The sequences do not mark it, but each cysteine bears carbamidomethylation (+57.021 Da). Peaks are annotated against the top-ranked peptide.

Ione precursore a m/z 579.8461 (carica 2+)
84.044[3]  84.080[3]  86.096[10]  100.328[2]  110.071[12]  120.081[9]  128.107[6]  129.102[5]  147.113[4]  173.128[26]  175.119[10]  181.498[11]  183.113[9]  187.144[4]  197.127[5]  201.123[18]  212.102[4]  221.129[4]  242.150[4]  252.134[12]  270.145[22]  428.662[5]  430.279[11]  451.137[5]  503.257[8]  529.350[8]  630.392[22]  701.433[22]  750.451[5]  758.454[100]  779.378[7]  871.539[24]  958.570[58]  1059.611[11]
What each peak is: 86.10 = imm L/I, 173.13 = a2, 175.12 = y1, 183.11 = b2-H2O, 201.12 = b2, 242.15 = internal-LGA, 270.15 = b3-H2O, 430.28 = y4, 529.35 = y5, 630.39 = y6, 701.43 = y7, 758.45 = y8, 871.54 = y9, 958.57 = y10, 1059.61 = y11
Best candidate: VTSLGATVALAR [99%]
Modifications: none; Molecular formula: C50H91N15O16; Precursor mass error: +0.7 ppm; Matched intensity: 76%; Order taken from the database: A9-A11

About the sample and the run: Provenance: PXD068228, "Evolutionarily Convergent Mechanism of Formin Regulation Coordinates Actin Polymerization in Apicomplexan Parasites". The biological source of the sample is Toxoplasma gondii ME49. Sample details: strain: ME49; extract: in-gel tryptic digest. Protease used: trypsin. Source instrument: Orbitrap Eclipse.